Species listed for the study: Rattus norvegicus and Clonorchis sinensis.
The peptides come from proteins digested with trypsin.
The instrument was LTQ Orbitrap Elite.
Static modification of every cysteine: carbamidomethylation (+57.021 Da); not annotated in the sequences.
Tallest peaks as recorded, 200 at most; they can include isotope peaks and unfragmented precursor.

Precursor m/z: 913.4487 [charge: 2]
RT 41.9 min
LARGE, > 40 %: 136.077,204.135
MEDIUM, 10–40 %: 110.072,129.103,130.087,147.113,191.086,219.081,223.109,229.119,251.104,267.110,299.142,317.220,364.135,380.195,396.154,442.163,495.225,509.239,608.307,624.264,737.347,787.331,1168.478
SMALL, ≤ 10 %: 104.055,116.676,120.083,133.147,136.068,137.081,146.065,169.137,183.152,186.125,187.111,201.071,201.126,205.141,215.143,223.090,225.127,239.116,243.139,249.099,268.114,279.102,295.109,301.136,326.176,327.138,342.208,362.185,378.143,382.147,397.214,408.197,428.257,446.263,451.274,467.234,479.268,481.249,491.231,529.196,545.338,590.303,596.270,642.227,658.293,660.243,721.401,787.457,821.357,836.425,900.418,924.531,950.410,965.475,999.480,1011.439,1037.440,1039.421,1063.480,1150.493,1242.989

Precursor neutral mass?
Evaluating 2 × (m/z − 1.00728) gives 1824.883 Da.

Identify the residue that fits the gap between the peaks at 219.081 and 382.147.
Spacing 163.066 -> tyrosine (Y), residue mass 163.063.

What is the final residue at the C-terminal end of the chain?
It is lysine (K).

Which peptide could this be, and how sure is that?
MSYYDIEHEIVELGK
Estimated probability: 99%

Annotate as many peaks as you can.
104.055 imm. M; 110.072 imm. H; 129.103 y1-H2O; 130.087 y1-NH3; 136.077 imm. Y; 137.081 imm. Y isotope; 147.113 y1; 186.125 y2-H2O; 187.111 y2-NH3; 191.086 a2; 201.071 b2-H2O; 201.126 DI-CO internal; 204.135 y2; 205.141 y2 isotope; 219.081 b2; 223.109 SY-CO internal; 229.119 DI internal; 239.116 EH-CO internal; 249.099 EH-H2O internal; 251.104 SY internal; 267.110 EH internal; 268.114 EH internal isotope; 299.142 YY-CO internal; 317.220 y3; 327.138 YY internal; 362.185 IEH-H2O internal; 364.135 b3-H2O; 378.143 EHE-H2O internal; 380.195 IEH internal; 382.147 b3; 396.154 EHE internal; 428.257 y4-H2O; 442.163 YYD internal; 446.263 y4; 479.268 HEIV internal; 495.225 DIEH internal; 509.239 IEHE internal; 529.196 SYYD internal; 545.338 y5; 642.227 b5-H2O; 660.243 b5; 787.457 y7; 924.531 y8; 1039.421 b8; 1168.478 b9

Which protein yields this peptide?
Dihydrolipoyllysine-residue succinyltransferase component of 2-oxoglutarate dehydrogenase complex, mitochondrial (CSKR_100793, A0A3R7G5K9, Clonorchis sinensis), residues 321 to 335; the same sequence is also encoded elsewhere (other genes: 1).